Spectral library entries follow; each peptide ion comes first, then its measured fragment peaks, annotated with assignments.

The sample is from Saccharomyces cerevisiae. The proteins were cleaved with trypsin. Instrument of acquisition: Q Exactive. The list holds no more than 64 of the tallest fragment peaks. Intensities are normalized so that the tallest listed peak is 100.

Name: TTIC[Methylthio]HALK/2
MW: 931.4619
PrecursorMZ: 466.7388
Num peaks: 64
70.066 12
72.081 7
74.061 23 a1
84.045 10
84.081 100 imm. K-NH3
86.097 80 imm. L/I
101.071 4
101.107 6 imm. K
102.055 2
110.072 10 imm. H
112.076 5
120.081 10
129.102 80 y1-H2O
130.086 44 y1-NH3
136.075 7
147.113 26 y1
157.097 16
159.077 3
167.019 4
175.107 35 a2
175.119 8
185.092 10 b2-H2O
187.144 15
197.165 4
199.180 9
203.103 26 b2
204.134 4
209.103 5
213.123 5
215.139 7
234.144 5
240.134 14
241.118 4
254.149 3
258.145 4
260.196 5 y2
275.168 3
287.062 6
288.202 4
298.175 4 b3-H2O
331.233 7 y3
353.220 7
358.099 14 int C[Methylthio]HA
365.691 6 y6++
400.148 8 int IC[Methylthio]H
416.213 5 y7++
422.237 7
435.271 6
458.766 11
471.183 20 int IC[Methylthio]HA
546.303 4
556.273 4
561.362 6
563.329 16
572.232 4
584.268 9
617.289 33 y5
674.446 7
676.413 47
730.371 28 y6
787.445 4
805.455 46
815.439 4
831.412 5 y7
Confidence: secure, 99%

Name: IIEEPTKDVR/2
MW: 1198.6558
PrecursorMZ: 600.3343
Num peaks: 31
84.081 12 imm. K-NH3
86.097 100 imm. L/I
110.071 35
120.081 9
129.102 26
147.113 6
175.120 24 y1
180.102 37
199.180 68 a2
204.133 7
223.155 23
227.175 25 b2
251.150 7
274.186 82 y2
370.688 9
371.190 9
372.179 6 int IEE
413.725 6 y7-H2O++
431.235 6
525.263 6
583.340 6
643.318 30
711.331 11
715.409 54 y6
740.379 11
844.448 9 y7
921.426 10
926.486 20 b8
948.482 7
973.493 55 y8
1061.545 9
Confidence: secure, 99%

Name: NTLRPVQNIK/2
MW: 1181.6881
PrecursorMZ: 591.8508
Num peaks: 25
84.081 17 imm. K-NH3
86.097 30 imm. L/I
92.088 4
110.071 4
129.102 26 y1-H2O
130.086 8 y1-NH3
143.082 4
147.113 25 y1
216.097 5 b2
246.181 34
268.164 17
275.069 4
301.087 6
329.113 6
346.143 22
370.689 6
445.210 6
447.189 8
448.258 8
492.247 6
546.258 100
681.394 6 b6
809.454 17 b7
810.468 5
923.507 30 b8
Confidence: secure, 99%

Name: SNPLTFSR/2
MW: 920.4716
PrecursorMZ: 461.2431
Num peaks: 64
70.029 1
70.066 32 imm. P
72.081 16
74.060 3 imm. T
84.045 5
84.081 23
86.097 44 imm. L/I
87.056 1 imm. N
91.054 4
97.486 2
101.071 2
102.055 3
110.071 4
115.050 7
119.049 7
120.081 10 imm. F
129.102 16
130.086 4
136.075 100
147.044 8
147.112 8
157.060 9
157.133 1
158.091 1 y1-NH3
167.044 4
174.087 4 a2
175.118 8 y1
183.149 24
185.055 8 b2-NH3
187.144 7
199.180 7
201.123 5
202.082 16 b2
204.133 6
207.112 3
211.144 10
215.138 2
226.118 1
229.117 4
233.091 4
251.102 6
254.148 2
261.155 1
262.150 4 y2
282.108 3 b3-NH3
310.174 2
312.191 3 int PLT
351.699 7 y6-H2O++
359.027 9
360.703 13 y6++
409.219 7 y3
429.087 3
435.134 2
510.265 35 y4
514.294 1
529.284 1
623.350 16 y5
642.232 9
693.349 5
720.402 35 y6
757.262 23
759.256 4
817.424 2 y7-NH3
822.394 2
Confidence: secure, 99%

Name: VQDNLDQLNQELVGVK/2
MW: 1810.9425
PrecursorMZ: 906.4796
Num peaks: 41
129.102 14 y1-H2O
130.086 15 y1-NH3
147.112 29 y1
194.214 8
200.139 10 a2
211.107 31 b2-NH3
228.134 96 b2
230.078 26 int DN
243.109 7 int NQ
244.092 26 int QD
303.202 100 y3
326.132 10 b3-NH3
343.161 49 b3
358.135 10 int QDN
402.267 48 y4
440.174 9 b4-NH3
454.190 7
457.202 23 b4
458.187 8 int DNLD
471.219 24 int QDNL
515.216 26
515.354 33 y5
525.260 10
542.299 8
569.220 9
570.288 14 b5
644.394 13 y6
685.316 8 b6
771.875 25
772.364 14
813.394 8
843.454 45
886.500 81 y8
999.579 67 y9
1110.616 37 y10-NH3
1127.646 44 y10
1225.655 11 y11-NH3
1242.664 92 y11
1355.749 13 y12
1469.796 12 y13
1584.823 47 y14
Confidence: secure, 99%

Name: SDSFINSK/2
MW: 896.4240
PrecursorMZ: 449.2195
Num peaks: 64
66.119 4
70.029 3
70.066 26
72.081 18
84.045 4
84.081 23 imm. K-NH3
86.097 100 imm. L/I
87.056 9 imm. N
88.040 8 imm. D
110.071 18
115.050 18
120.081 34 imm. F
129.102 29 y1-H2O
130.086 8 y1-NH3
131.081 27
136.075 12
141.065 3
147.112 15 y1
157.060 66
157.133 14
159.076 10
167.082 3
175.071 46 a2
175.086 6
175.119 16
187.144 4
189.102 3
199.180 4
200.139 4 int IN-CO
202.082 7 int NS
203.066 54 b2
207.112 18 int SF-CO
212.102 19
216.134 7 y2-H2O
217.097 3 int SF-H2O
225.097 4
228.133 3 int IN
234.144 23 y2
235.107 56 int SF
251.102 9
263.102 9
272.087 11 b3-H2O
290.097 4 b3
315.166 4 int INS
331.161 11 y3-NH3
332.122 3
340.124 4
348.188 50 y3
359.204 3
363.197 8
373.149 3
391.159 12
444.246 3 y4-NH3
444.735 11
461.271 39 y4
501.277 44
549.300 11
557.818 16
593.336 11
608.335 16 y5
618.322 4
636.329 34
695.370 40 y6
819.389 8
Confidence: secure, 99%